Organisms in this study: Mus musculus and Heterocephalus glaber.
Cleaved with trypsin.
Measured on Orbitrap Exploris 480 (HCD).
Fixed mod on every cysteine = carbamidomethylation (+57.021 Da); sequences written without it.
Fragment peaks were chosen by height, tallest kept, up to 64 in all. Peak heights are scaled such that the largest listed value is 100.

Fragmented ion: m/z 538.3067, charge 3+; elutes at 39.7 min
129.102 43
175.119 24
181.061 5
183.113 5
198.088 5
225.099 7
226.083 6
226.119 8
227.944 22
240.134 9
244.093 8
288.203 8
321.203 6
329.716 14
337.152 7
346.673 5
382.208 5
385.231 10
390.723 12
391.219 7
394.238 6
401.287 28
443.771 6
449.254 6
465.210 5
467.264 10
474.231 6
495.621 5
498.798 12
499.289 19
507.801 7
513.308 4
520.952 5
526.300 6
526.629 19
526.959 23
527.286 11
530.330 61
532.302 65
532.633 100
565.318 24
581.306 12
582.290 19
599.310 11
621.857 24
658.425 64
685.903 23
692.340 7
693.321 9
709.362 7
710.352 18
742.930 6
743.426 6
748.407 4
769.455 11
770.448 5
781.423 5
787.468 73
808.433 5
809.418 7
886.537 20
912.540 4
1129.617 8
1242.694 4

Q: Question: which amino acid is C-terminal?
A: It is arginine (R).

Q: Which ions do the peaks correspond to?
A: 175.119 (y1), 288.203 (y2), 401.287 (y3), 530.330 (y4), 658.425 (y5), 329.716 (y5 2+), 787.468 (y6), 394.238 (y6 2+), 886.537 (y7), 443.771 (y7 2+), 507.801 (y8 2+), 1129.617 (y9), 565.318 (y9 2+), 621.857 (y10 2+), 685.903 (y11 2+), 742.930 (y12 2+), 495.621 (y12 3+), 599.310 (b5), 513.308 (y4-NH3), 321.203 (y5-NH3 2+), 769.455 (y6-H2O), 770.448 (y6-NH3), 385.231 (y6-H2O 2+), 498.798 (y8-H2O 2+), 499.289 (y8-NH3 2+), 225.099 (b2-H2O), 226.083 (b2-NH3), 467.264 (b4-NH3), 581.306 (b5-H2O), 582.290 (b5-NH3), 709.362 (b6-H2O), 710.352 (b6-NH3), 808.433 (b7-H2O), 809.418 (b7-NH3), 532.302 (precursor-H2O 3+), 532.633 (precursor-NH3 3+), 244.093 (internal DQ), 743.426 (y12 2+ isotope)

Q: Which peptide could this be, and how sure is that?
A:
  QNKLDQVEKELLR	99%